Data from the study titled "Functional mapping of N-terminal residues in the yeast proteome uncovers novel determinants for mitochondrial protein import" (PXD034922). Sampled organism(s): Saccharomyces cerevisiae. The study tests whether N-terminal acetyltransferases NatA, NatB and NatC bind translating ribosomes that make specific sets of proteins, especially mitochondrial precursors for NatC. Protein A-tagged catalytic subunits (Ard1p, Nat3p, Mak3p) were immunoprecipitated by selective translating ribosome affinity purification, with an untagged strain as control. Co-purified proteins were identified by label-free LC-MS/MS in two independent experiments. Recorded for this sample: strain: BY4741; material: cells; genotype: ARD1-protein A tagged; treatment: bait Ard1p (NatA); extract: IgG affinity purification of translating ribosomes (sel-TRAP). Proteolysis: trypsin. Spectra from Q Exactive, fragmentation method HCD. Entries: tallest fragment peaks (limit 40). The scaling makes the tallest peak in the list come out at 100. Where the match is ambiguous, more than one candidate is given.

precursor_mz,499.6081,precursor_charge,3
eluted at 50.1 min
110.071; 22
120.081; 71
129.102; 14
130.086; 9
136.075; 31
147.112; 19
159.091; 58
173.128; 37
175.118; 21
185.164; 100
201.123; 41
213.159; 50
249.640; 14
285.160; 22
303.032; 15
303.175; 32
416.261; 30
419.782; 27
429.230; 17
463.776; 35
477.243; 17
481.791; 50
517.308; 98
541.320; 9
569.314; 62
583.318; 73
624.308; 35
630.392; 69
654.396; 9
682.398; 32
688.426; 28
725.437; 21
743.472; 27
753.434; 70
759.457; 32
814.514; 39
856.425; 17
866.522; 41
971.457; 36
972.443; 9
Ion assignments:
Imm-H 110.071
y1-H2O 129.102
y1-NH3 130.086
y1 147.112
Imm-W 159.091
a2 185.164
b2 213.159
internal ISID 429.230
y5 583.318
y7 856.425
y8 971.457
Likeliest peptide: IVISIDSWPTTHK (90%)
Mods: none; Chemical formula: C69H109N17O20; Explained intensity: 29%; Protein match: Exosome complex exonuclease DIS3 (DIS3, Q08162); Taxon: Saccharomyces cerevisiae; Stretches of unproven order: I1-V2, I3-I5, S7-W8, P9-H12